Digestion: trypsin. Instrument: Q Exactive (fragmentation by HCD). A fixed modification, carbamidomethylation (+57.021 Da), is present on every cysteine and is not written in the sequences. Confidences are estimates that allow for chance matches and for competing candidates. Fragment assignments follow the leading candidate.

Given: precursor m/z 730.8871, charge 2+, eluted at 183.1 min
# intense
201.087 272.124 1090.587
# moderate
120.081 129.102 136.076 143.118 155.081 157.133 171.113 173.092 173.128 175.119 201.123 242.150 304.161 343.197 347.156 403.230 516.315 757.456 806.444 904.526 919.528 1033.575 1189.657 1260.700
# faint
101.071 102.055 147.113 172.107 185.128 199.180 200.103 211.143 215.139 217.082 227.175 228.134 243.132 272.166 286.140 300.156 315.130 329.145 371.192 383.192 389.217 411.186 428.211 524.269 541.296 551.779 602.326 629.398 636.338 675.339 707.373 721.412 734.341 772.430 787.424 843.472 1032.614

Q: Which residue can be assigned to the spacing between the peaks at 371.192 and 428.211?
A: A difference of 57.019 is observed; it matches glycine (G), residue mass 57.021.

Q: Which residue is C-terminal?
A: R (arginine).

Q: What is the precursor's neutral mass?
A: The expression (m/z − 1.00728) × 2 evaluates to 1459.760 Da.

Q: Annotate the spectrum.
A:
y1 +R	175.12
y2 +E	304.16
y3 +V	403.23
y4 +L	516.32
y5 +L	629.40
y6 +Q	757.46
y7 +F	904.53
y8 +E	1033.58
y9 +G	1090.59
y10 +V	1189.66
y11 +A	1260.70
b2 +AE	201.09
b3 +A	272.12
b4 +V	371.19
b5 +G	428.21
a2	173.09
a4	343.20
int(AV-CO)	143.12
int(AV)	171.11
int(LL-CO)	199.18
int(LL)	227.18
int(AVG)	228.13
int(QL)	242.15
int(VGE)	286.14
int(EAV)	300.16
int(FQL)	389.22
Q immonium	101.07
E immonium	102.06
F immonium	120.08

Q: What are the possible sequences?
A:
  AEAVGEFQLLVER	firm, 99%

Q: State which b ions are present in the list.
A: b2, b3, b4 and b5.